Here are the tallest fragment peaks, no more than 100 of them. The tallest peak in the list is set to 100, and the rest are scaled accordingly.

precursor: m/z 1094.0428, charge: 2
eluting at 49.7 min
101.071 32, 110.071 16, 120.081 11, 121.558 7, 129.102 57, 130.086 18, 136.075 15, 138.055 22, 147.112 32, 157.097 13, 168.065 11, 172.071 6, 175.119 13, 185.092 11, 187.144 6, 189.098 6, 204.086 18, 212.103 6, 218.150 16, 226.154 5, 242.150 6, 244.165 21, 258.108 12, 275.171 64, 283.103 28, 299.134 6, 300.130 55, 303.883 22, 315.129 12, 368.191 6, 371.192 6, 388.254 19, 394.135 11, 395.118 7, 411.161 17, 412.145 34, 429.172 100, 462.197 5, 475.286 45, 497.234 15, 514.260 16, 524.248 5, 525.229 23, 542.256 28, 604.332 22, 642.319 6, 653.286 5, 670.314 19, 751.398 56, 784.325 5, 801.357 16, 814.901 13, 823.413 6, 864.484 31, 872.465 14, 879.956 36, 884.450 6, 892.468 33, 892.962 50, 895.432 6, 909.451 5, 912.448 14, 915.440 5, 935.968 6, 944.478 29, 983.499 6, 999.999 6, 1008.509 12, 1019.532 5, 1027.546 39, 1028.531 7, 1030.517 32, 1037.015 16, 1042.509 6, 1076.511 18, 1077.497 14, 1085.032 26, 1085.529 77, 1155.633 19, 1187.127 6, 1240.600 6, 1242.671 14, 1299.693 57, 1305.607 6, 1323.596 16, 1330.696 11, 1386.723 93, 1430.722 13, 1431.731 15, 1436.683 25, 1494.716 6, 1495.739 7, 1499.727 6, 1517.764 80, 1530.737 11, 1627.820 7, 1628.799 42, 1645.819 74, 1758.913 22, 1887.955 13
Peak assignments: b4 at 429.172 | y13 at 1386.723 | y14 at 1517.764 | precursor-NH3^2+ at 1085.529 | y15 at 1645.819 | y3 at 275.171 | y12 at 1299.693 | y1-H2O at 129.102 | y7 at 751.398 | b3 at 300.130 | y5 at 475.286 | y15-NH3 at 1628.799 | y9 at 1027.546 | y16^2+ at 879.956 | b4-NH3 at 412.145 | y1 at 147.112 | imm Q at 101.071 | y8 at 864.484 | y17^2+ at 944.478 | b3-NH3 at 283.103 | b5 at 542.256 | precursor-H2O^2+ at 1085.032 | b13 at 1436.683 | b5-NH3 at 525.229 | y6 at 604.332 | y16 at 1758.913 | y10 at 1155.633 | y4 at 388.254 | b6 at 670.314 | y1-NH3 at 130.086 | b4-H2O at 411.161 | y19^2+ at 1037.015 | b7 at 801.357 | a5 at 514.260 | y2 at 218.150 | b12 at 1323.596 | imm Y at 136.075 | y11 at 1242.671 | y17 at 1887.955 | y15-NH3^2+ at 814.901 | QE internal at 258.108 | GQE internal at 315.129 | y18^2+ at 1008.509 | imm F at 120.081 | y15-H2O at 1627.820 | y17-NH3^2+ at 935.968 | QEI internal at 371.192 | IQ internal at 242.150 | y18-NH3^2+ at 999.999 | y15^2+ at 823.413 | a6 at 642.319 | b2 at 172.071 | b5-H2O at 524.248 | b7-NH3 at 784.325 | b6-NH3 at 653.286
Interpretation: NGQEIQMSGSKYIFESIGAK
Estimated probability: 0.99
Also possible: none
PTMs: none; Molecular formula: C95H151N25O32S; Calculated mass: 2186.0678 Da; Mass error: +1.5 ppm; Cleavages seen: 19 of 19; Source protein: Myosin-binding protein C, cardiac-type (MYBPC3, Q14896); Residues: 399-418; Neutral mass: 2186.071 Da

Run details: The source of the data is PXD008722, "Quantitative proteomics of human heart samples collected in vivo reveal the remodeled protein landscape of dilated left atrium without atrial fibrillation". Species: Homo sapiens. Sample details: material: right atrium biopsy; clinical group: mitral valve regurgitation; fraction: 4. Digestion of the proteins employed trypsin. The mass spectrometer used was Q Exactive, with HCD as the fragmentation method.